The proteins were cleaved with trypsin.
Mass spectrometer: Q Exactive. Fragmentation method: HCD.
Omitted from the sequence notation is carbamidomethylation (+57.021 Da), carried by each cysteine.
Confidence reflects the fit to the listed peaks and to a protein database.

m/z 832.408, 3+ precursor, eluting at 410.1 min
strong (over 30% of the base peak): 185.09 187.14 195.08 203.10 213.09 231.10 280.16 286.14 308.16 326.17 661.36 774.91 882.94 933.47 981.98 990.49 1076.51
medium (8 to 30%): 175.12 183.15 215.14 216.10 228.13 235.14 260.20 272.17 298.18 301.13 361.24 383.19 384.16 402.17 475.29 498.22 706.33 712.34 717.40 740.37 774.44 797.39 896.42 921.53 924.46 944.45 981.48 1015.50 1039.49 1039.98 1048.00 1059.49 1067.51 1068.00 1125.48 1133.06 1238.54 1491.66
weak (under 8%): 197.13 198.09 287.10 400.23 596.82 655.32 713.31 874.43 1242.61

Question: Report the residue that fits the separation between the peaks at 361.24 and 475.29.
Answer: Between the peaks lies a gap of 114.05, matching asparagine (N), for which the residue mass is 114.04.

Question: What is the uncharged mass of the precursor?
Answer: Using (m/z − 1.00728) × 3, the mass is 2494.202 Da.

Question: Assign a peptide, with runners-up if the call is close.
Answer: ETLGDNTTDDQLRDFIWNTLK [99%]

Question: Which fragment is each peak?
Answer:
- int. TL-28, 187.14
- int. TL-18, 197.13
- int. NT-18, 198.09
- a2, 203.10
- b2-18, 213.09
- int. TL, 215.14
- int. NT, 216.10
- b2, 231.10
- y2, 260.20
- int. LGD, 286.14
- int. GDN, 287.10
- int. WN, 301.13
- b3-18, 326.17
- y3, 361.24
- b4-18, 383.19
- int. WNT-18, 384.16
- int. WNT, 402.17
- y4, 475.29
- b5-18, 498.22
- y9^2, 596.82
- y5, 661.36
- b7-18, 713.31
- y11^2, 717.40
- y6, 774.44
- y12^2, 774.91
- y14-17^2, 874.43
- y14^2, 882.94
- y15-18^2, 924.46
- y15^2, 933.47
- y16-18^2, 981.48
- y16-17^2, 981.98
- y16^2, 990.49
- y17-17^2, 1039.49
- y17^2, 1048.00
- y18-18^2, 1067.51
- y18-17^2, 1068.00
- y18^2, 1076.51
- y19^2, 1133.06

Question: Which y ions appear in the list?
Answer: y2, y3, y4, y5, y6, y9, y11, y12, y14, y15, y16, y17, y18 and y19.

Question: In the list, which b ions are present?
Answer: b2.

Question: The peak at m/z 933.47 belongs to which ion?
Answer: For m/z 933.47, the assignment is y15^2: the last 15 residues (TTDDQLRDFIWNTLK), charge 2+.

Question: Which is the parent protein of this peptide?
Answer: Citrate synthase (TRIADDRAFT_54073, B3RR13, Trichoplax adhaerens), residues 334 to 354.